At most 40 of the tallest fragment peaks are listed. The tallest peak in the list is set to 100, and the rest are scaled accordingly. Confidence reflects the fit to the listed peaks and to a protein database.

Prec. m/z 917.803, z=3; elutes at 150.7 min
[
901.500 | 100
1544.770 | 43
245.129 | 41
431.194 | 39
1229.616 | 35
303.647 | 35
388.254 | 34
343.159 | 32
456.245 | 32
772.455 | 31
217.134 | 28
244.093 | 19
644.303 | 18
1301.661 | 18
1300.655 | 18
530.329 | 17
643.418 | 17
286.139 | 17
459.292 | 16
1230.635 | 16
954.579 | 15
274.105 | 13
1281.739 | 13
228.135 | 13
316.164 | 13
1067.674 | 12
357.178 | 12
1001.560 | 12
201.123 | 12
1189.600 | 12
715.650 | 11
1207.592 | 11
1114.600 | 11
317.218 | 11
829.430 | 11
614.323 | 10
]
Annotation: a2 (201.123), int. FP-CO (217.134), int. GAV (228.135), int. DGA (244.093), int. FP (245.129), int. ASD (274.105), b3 (286.139), int. PFA (316.164), y3 (317.218), int. NVE (343.159), b4 (357.178), y4 (388.254), int. PFAD (431.194), b5 (456.245), y5 (459.292), y6 (530.329), y7 (643.418), int. PFADNV (644.303), y8 (772.455), y9 (901.500), y11 (1114.600), b12-H2O (1189.600), b12 (1207.592), y13 (1300.655), y13 13C (1301.661), y15 (1544.770)
Sequences that fit:
1. LDGAVLASDAFFPFADNVEEIAAAGIK (confidence 0.99)
PTMs: none
Molecular formula: C126H191N29O40
Explained intensity: 79%
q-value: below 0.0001
Protein match: Bifunctional purine biosynthesis protein PurH (purH, Q8DWK8)
Position in protein: 454-480
Taxon: Streptococcus mutans
Precursor neutral mass: 2750.387 Da
Order taken from the database: L1-G3, L6-F12, P13-F14, A15-D16, N17-V18, G25-K27

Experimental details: Sample: Streptococcus mutans serotype C. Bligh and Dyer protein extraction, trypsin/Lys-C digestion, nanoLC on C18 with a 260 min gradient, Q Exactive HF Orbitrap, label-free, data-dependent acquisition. Recorded for this sample: material: cytoplasmic membrane; medium: Terleckyj defined medium; genotype: srtA deletion. Protease for the digest: trypsin. Run on Q Exactive HF.